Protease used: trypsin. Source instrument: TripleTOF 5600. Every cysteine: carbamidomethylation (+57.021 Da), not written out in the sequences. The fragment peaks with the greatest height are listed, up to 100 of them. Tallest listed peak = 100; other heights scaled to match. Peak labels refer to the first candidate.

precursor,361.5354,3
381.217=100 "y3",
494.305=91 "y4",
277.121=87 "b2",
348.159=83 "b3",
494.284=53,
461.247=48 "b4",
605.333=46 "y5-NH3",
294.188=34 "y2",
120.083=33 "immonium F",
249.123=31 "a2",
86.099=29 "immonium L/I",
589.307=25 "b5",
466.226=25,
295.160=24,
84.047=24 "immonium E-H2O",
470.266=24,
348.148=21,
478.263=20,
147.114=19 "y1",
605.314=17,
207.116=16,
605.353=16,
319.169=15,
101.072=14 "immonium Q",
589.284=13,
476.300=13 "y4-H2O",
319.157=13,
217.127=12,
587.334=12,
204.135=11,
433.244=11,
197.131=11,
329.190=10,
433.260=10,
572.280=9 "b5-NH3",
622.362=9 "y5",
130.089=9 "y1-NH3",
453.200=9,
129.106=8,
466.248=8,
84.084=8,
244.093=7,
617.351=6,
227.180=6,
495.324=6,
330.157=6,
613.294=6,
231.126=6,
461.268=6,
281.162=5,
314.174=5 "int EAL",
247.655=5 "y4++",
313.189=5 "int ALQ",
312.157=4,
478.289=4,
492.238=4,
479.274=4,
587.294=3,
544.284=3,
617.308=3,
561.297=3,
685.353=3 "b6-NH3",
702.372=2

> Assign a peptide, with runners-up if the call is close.
FEALQLSFK, very high, 99%